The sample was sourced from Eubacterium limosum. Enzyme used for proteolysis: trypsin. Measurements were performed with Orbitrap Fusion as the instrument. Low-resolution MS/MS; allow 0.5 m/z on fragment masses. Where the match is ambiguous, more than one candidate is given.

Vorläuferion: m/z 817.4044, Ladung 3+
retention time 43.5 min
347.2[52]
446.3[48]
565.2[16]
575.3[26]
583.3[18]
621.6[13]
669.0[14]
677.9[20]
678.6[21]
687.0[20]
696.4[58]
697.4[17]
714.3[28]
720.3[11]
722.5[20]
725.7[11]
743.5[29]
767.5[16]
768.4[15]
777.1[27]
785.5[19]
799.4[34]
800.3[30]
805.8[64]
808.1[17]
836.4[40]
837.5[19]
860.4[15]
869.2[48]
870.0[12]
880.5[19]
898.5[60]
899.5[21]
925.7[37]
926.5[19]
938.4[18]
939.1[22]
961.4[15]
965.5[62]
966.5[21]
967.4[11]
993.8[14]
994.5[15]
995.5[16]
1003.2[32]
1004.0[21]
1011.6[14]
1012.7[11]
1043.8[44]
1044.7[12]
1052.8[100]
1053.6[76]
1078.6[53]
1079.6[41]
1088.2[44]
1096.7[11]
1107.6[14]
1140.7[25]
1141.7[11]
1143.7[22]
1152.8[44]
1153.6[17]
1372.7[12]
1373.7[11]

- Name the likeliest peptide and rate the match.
    EESPSAIAILETMIENFEVAEK (99%)

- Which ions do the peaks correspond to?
  347.2 y3 | 446.3 y4 | 575.3 y5 | 583.3 b6-H2O | 621.6 b12++ | 677.9 b13-H2O++ | 687.0 b13++ | 714.3 b7 | 720.3 y12++ | 722.5 y6 | 743.5 b14++ | 777.1 y13++ | 785.5 b8 | 808.1 b15++ | 836.4 y7 | 837.5 y7 M+1 | 869.2 y15++ | 880.5 b9-H2O | 898.5 b9 | 899.5 b9 M+1 | 925.7 y16++ | 938.4 b17++ | 961.4 y17++ | 965.5 y8 | 966.5 y8 M+1 | 995.5 y18-H2O++ | 1003.2 b18++ | 1011.6 b10 | 1012.7 b10 M+1 | 1043.8 b19-H2O++ | 1052.8 b19++ | 1078.6 y9 | 1079.6 y9 M+1 | 1088.2 b20++ | 1096.7 y20++ | 1140.7 b11 | 1141.7 b11 M+1 | 1143.7 b21-H2O++ | 1152.8 b21++ | 1372.7 b13 | 1373.7 b13 M+1

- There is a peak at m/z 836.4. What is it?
  Ion y7 is the peak at m/z 836.4: the last 7 residues (NFEVAEK), charge 1+.

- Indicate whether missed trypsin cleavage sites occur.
  It has none.